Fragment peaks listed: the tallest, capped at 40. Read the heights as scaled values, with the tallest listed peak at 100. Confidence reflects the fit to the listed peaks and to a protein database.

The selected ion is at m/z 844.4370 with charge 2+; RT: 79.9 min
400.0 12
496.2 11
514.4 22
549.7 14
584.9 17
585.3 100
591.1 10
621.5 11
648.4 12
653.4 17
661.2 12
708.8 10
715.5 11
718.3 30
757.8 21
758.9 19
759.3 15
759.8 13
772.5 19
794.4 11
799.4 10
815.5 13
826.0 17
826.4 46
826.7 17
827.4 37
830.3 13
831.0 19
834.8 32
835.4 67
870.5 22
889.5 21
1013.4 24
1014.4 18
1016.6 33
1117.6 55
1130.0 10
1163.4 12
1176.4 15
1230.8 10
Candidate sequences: {"EGSALITGLQGFHTTR": "90%"}
Chemical formula: C73H118N22O24
Error: -5.6 ppm
Intensity explained: 26%
From protein: Intraflagellar transport protein 122 homolog (AB1Y20_010272, A0AB34K4D8)
Species: Prymnesium parvum
Observed mass: 1686.859 Da
Fragment assignments:
* 835.4 = precursor-H2O 2+
* 1117.6 = y10
* 1016.6 = y9
* 718.3 = y6
* 514.4 = y4
* 661.2 = y5
* 1230.8 = y11

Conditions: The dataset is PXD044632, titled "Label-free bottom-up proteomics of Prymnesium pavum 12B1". The biological source of the sample is Prymnesium parvum. Sample conditions: strain: 12B1; material: lyophilized cell pellet; extract: tryptic peptides (urea/SDS lysate). The digest was prepared with trypsin. Mass spectrometer: Orbitrap Fusion. Fragmentation method: CID. Low-resolution MS/MS; allow 0.5 m/z on fragment masses.